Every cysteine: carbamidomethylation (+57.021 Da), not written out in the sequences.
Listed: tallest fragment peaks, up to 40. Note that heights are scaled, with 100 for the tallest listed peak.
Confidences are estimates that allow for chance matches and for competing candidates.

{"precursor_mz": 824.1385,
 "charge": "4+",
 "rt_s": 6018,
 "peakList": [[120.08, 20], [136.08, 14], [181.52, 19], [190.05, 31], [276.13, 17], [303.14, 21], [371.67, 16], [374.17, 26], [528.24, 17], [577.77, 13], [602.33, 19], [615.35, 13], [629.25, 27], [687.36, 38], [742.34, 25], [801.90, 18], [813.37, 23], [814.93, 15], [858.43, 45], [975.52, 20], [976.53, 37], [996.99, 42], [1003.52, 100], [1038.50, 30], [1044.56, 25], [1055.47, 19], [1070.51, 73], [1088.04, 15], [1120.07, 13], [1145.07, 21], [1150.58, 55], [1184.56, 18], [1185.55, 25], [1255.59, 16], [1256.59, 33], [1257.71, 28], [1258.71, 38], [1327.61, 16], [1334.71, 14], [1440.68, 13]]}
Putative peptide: HSAM(+15.99)WLAQNVM(+15.99)NYLNDLRDVNEEEITR
Confidence in the match: probable, 90%
Mods: oxidation on M4 and oxidation on M11
Calculated monoisotopic mass: 3292.5241 Da
Precursor mass error: +0.2 ppm
Bonds covered: 9 of 26
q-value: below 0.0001
Order taken from the database: H1-W5, Q8-N9, N12-Y13, N15-D16, L17-R27
Fragment annotation:
136.08	imm. Y
371.67	b6++
528.24	b9++
577.77	b10++
629.25	b5
687.36	y11++
742.34	b6
801.90	y13++
813.37	b7
858.43	y14++
996.99	y16++
1038.50	y17-CH4SO++
1055.47	b9
1070.51	y17++

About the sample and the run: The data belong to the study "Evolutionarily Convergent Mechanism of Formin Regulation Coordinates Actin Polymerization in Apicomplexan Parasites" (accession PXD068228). Sample species: Toxoplasma gondii ME49. Experimental condition: strain: ME49; extract: in-gel tryptic digest. The peptides result from digestion with trypsin. The spectra were recorded on Orbitrap Eclipse.